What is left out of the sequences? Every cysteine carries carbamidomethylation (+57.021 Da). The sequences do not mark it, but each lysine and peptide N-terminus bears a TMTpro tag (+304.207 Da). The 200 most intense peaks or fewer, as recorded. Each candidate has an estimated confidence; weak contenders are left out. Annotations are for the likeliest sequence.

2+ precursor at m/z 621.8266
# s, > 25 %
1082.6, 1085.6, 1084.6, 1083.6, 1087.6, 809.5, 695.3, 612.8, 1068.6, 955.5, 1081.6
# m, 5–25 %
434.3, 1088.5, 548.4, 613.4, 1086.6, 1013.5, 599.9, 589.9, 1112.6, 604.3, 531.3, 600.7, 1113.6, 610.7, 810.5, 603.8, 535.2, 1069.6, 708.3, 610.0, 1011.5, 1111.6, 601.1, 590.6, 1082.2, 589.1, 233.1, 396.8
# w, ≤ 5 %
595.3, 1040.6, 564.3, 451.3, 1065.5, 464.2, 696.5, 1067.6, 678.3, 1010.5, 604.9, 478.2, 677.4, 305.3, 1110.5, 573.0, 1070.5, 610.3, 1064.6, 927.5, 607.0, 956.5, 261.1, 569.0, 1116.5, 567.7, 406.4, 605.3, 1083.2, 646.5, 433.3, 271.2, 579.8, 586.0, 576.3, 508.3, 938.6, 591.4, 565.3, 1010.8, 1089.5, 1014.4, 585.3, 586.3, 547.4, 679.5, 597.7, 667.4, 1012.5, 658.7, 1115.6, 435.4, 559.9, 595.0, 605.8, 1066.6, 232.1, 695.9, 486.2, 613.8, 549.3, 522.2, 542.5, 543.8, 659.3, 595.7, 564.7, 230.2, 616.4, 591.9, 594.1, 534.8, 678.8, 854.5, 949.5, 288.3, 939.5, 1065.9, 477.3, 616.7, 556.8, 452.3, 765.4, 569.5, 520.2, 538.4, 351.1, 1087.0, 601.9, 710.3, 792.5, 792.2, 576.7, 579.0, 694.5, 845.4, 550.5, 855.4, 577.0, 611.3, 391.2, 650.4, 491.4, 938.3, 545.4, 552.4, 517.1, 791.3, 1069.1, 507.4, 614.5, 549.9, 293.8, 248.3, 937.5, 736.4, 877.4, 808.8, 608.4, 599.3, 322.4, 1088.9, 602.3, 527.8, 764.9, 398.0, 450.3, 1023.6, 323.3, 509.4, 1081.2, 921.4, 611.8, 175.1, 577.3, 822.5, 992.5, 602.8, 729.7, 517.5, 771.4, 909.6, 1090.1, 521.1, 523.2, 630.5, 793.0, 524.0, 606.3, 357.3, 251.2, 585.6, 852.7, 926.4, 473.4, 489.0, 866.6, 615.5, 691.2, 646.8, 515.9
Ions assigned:
- 271.2: y2-NH3
- 406.4: a1
- 433.3: y3-H2O
- 434.3: b1
- 435.4: b1 13C
- 451.3: y3
- 452.3: y3 13C
- 531.3: y4-NH3
- 548.4: y4
- 549.3: y4 13C
- 612.8: p-H2O++
- 667.4: a3
- 677.4: b3-H2O
- 695.3: b3
- 708.3: y5
- 809.5: y6
- 810.5: y6 13C
- 927.5: a5
- 955.5: b5
- 956.5: b5 13C
- 1040.6: a6
- 1068.6: b6
Putative peptide: ETCPYIR
Estimated probability: 99%
Other candidates: none close
Precursor mass error: -1.0 ppm
Species: Homo sapiens
Order taken from the database: none

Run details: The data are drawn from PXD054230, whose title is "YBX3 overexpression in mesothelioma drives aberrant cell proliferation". The analysed material came from Homo sapiens. Experimental condition: material: cultured cells; extract: OOPS interface (RNA-bound proteins); mixed conditions: mesothelioma patient-derived cell lines 7T, 8T, 13T and healthy primary control cells. The proteins had been digested by trypsin. Note that the data were acquired on Orbitrap Fusion Lumos with CID fragmentation. MS2 resolution: low (0.5 m/z tolerance).